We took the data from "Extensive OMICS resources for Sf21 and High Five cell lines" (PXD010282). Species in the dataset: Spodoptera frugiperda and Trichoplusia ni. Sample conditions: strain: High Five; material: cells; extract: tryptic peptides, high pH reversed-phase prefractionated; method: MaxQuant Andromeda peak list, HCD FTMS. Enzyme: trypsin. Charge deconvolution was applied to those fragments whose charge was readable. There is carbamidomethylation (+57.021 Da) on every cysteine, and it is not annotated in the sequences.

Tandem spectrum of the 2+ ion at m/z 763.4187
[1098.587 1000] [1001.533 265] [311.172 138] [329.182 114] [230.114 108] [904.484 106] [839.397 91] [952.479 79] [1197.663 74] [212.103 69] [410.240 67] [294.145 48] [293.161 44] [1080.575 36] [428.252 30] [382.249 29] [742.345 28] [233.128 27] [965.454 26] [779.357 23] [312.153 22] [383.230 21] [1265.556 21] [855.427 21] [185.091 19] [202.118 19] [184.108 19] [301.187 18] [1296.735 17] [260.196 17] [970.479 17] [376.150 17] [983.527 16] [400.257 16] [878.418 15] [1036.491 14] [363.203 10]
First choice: QTVVPPPMSSLEIK (0.90)
Modified residues: none; Molecular formula: C68H116N16O21S; Monoisotopic mass: 1524.8222 Da; From protein: Elongator complex protein 1 (LOC113503364, A0A7E5WLQ1); Location: 401-414; Protein's organism: Trichoplusia ni; Measured neutral mass: 1524.823 Da; Order taken from the database: Q1-T2, P7-E12, I13-K14
Interpreted peaks:
* 260.196 = y2
* 904.484 = y8
* 1001.533 = y9
* 1098.587 = y10
* 1197.663 = y11
* 1296.735 = y12
* 230.114 = b2
* 329.182 = b3
* 428.252 = b4
* 983.527 = y9-18
* 1080.575 = y10-18
* 212.103 = b2-18
* 311.172 = b3-18
* 312.153 = b3-17
* 410.240 = b4-18
* 202.118 = a2
* 301.187 = a3
* 400.257 = a4